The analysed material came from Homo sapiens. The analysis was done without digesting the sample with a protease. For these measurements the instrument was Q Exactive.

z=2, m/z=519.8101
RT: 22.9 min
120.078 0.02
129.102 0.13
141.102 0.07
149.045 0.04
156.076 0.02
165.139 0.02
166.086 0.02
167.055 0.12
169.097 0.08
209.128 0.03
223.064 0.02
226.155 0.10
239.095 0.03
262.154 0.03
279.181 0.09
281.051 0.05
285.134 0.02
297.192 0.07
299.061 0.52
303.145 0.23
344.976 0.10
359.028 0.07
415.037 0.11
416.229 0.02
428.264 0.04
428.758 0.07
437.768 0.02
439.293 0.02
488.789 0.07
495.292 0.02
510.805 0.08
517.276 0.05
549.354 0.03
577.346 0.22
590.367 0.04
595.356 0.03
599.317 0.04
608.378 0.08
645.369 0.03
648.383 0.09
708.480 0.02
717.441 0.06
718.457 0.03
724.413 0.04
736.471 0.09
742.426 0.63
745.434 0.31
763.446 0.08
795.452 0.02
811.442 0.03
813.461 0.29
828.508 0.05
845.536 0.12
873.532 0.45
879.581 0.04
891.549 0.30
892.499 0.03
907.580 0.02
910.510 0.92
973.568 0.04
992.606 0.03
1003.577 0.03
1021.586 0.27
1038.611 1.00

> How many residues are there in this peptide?
Length: 9 residues.

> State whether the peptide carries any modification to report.
Negative.

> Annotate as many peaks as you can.
y1 +F	166.086
y2 +H	303.145
y3 +I	416.229
y4 +T	517.276
y5 +K	645.369
y6 +P	742.426
y7 +A	813.461
y8 +P	910.510
b2 +KP	226.155
b3 +A	297.192
b7	736.471
b8 +H	873.532
y2-18	285.134
y6-18	724.413
y7-18	795.452
y8-18	892.499
b2-17	209.128
b3-18	279.181
b7-18	718.457
b8-18^2+	428.264
b8-17^2+	428.758
a7	708.480
a8	845.536
prec-18^2+	510.805
prec	1038.611
PA-28 internal	141.102
PA internal	169.097
PAPKT internal	495.292
PKTIH internal	577.346
PAPKTI internal	608.378

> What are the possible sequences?
KPAPKTIHF [0.99]

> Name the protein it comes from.
Iron-responsive element-binding protein 2 (IREB2, P48200), residues 811 to 819.